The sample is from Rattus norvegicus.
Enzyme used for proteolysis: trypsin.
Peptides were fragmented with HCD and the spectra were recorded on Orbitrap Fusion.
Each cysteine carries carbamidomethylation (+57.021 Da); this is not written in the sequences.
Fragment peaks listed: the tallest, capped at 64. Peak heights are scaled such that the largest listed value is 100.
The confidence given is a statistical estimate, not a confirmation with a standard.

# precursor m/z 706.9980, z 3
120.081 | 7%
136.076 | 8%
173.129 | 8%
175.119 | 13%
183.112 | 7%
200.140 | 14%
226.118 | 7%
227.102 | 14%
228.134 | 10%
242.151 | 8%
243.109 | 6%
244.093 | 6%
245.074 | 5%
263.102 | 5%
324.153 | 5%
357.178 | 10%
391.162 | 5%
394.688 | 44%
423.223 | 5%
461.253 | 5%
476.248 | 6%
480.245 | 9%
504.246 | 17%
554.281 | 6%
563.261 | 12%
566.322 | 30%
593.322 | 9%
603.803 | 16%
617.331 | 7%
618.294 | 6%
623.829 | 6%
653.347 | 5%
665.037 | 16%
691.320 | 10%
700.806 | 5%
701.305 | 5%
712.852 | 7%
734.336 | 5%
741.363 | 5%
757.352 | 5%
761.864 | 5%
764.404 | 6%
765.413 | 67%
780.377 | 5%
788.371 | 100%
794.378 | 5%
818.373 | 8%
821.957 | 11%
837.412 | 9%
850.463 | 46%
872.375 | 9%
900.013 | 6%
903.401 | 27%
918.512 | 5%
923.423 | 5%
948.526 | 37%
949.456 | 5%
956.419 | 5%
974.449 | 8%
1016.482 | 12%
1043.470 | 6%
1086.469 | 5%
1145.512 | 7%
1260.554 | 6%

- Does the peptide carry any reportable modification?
  No modifications to list.

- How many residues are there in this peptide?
  Length: 17 residues.

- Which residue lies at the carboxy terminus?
  R = arginine.

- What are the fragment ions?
  175.119 y1+ +R
563.261 y4+ +CVE
691.320 y5+ +Q
788.371 y6+ +P
394.688 y6++
903.401 y7+ +D
1016.482 y8+ +L
1260.554 y10+ +DE
242.151 b2+ +IQ
357.178 b3+ +D
504.246 b4+ +F
617.331 b5+ +L
974.449 b8+ +NQD
1086.469 b9-NH3+
476.248 a4+
391.162 internal QDF
120.081 immonium F

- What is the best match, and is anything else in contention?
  {"IQDFLNQDELDPQCVER": "firm"}

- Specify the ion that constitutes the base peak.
  That's y6+ at m/z 788.371, in other words the last 6 residues (PQCVER), charge 1+.

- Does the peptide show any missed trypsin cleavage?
  No missed sites.